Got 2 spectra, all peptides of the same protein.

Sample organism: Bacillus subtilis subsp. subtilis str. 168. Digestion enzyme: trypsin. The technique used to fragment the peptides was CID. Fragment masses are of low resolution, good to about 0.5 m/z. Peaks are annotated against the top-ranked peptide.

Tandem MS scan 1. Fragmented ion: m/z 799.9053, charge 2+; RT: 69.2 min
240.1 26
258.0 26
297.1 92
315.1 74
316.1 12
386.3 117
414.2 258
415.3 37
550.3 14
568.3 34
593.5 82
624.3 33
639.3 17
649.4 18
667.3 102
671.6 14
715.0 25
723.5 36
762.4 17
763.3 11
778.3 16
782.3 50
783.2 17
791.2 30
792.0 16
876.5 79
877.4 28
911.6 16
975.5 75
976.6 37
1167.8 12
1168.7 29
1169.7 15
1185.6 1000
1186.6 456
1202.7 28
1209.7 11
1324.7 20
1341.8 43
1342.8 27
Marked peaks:
y6: 762.4
y7: 876.5
y8: 975.5
y10: 1185.6
y10²⁺: 593.5
y12: 1341.8
y13²⁺: 715.0
b3: 315.1
b4: 414.2
b6: 624.3
b7: 723.5
b11: 1209.7
y10-NH3: 1168.7
b2-H2O: 240.1
b3-H2O: 297.1
a4: 386.3
prec-H2O²⁺: 791.2
b4 isotope: 415.3
y6 isotope: 763.3
y7 isotope: 877.4
y8 isotope: 976.6
y10-NH3 isotope: 1169.7
y10 isotope: 1186.6
y12 isotope: 1342.8
Plausible peptides:
1. [Carbamidomethyl]-ISGVPIVNNEEDQK: 0.85

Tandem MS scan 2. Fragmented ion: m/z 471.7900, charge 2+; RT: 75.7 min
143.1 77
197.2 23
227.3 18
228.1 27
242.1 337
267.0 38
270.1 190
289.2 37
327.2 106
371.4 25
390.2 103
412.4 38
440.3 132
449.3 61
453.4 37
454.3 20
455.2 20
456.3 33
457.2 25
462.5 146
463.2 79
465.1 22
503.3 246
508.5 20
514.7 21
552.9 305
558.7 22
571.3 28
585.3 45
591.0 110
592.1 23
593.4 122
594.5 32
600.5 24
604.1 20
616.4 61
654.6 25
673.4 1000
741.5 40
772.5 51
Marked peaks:
y2: 289.2
y3: 390.2
y4: 503.3
y5: 616.4
y6: 673.4
y7: 772.5
b2: 270.1
b3: 327.2
b4: 440.3
b6: 654.6
a1: 143.1
a2: 242.1
Plausible peptides:
1. [Carbamidomethyl]-LVGIITNR: 0.90

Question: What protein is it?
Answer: Inosine-5'-monophosphate dehydrogenase (guaB, P21879).

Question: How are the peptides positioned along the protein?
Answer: ISGVPIVNNEEDQK (120-133), LVGIITNR (134-141).

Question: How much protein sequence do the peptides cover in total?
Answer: 5% coverage, from 22 of 488 residues.